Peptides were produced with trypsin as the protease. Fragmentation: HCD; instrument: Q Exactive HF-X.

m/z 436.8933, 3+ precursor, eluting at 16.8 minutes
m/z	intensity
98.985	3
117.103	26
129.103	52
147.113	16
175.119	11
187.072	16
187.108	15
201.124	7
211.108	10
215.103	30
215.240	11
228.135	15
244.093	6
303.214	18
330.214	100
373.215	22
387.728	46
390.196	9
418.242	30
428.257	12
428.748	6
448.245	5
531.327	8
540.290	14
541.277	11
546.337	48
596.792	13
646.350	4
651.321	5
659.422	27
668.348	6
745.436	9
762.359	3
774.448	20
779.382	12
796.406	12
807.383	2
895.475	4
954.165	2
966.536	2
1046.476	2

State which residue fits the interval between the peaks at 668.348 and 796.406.
The step is 128.058; glutamine (Q) has residue mass 128.059 and matches it.

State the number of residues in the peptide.
Peptide length = 11 residues.

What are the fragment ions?
129.103 [y1-H2O], 147.113 [y1], 228.135 [b2], 540.290 [y4], 596.792 [y10-NH3++], 779.382 [y6-NH3], 796.406 [y6], 541.277 [y9++], 211.108 [b2-NH3], 390.196 [y6-NH3++], 668.348 [y5], 448.245 [y7++], 651.321 [y5-NH3], 895.475 [y7]

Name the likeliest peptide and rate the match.
VQDAVQQHQQK
Chance of being right: 0.99
Close rivals: -